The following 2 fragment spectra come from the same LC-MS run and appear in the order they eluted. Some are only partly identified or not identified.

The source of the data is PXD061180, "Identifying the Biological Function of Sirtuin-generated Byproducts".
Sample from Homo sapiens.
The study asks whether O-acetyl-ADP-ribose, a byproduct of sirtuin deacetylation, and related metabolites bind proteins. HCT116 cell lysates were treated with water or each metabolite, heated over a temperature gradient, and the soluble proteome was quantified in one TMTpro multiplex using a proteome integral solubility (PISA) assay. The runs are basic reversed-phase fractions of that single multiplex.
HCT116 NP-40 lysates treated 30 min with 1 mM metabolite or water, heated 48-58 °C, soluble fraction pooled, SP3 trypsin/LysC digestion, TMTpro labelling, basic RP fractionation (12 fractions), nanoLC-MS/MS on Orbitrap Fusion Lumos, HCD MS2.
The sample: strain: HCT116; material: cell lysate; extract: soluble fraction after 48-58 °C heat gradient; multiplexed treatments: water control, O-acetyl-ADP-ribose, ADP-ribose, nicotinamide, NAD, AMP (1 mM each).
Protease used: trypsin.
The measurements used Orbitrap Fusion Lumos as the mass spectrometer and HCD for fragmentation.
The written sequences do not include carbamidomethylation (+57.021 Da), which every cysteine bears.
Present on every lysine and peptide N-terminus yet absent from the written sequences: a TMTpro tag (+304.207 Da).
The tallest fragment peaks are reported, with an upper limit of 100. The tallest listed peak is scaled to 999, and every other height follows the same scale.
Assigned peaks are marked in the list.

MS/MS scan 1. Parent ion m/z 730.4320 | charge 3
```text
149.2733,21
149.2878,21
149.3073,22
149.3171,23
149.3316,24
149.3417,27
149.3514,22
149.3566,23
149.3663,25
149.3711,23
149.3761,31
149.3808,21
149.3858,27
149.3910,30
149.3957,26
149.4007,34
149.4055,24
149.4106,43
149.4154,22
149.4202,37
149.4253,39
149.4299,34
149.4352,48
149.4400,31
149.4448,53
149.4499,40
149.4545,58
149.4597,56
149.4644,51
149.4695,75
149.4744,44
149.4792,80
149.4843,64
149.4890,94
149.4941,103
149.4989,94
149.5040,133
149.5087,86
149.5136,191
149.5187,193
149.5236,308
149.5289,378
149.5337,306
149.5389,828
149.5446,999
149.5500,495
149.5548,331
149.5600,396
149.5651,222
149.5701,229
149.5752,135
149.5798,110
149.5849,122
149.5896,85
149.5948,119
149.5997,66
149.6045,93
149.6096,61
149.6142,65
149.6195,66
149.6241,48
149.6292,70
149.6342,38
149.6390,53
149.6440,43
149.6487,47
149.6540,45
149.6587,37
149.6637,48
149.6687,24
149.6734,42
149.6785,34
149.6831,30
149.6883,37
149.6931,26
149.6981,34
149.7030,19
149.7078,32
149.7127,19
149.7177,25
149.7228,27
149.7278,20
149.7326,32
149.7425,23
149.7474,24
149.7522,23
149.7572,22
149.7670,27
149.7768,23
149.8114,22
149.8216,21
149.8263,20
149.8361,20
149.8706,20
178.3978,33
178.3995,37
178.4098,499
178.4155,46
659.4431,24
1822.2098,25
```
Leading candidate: not identified
Measured neutral mass: 2188.274 Da

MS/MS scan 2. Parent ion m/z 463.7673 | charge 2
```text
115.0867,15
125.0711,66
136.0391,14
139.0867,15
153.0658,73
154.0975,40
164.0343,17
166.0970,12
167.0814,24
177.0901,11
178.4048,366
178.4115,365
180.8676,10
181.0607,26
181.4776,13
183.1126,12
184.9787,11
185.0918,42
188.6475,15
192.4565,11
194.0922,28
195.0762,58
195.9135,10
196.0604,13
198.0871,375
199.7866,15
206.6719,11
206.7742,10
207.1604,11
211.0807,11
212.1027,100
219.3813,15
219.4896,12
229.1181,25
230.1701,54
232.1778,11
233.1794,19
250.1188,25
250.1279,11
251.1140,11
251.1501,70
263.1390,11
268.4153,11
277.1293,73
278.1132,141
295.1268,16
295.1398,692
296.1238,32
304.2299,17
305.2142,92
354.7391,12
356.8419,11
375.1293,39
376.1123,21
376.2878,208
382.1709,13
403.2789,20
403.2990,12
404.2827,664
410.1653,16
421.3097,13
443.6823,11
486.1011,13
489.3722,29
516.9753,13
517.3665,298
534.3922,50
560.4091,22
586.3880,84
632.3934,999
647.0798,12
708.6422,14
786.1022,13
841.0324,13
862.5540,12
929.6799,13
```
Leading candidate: none found
Measured neutral mass: 925.520 Da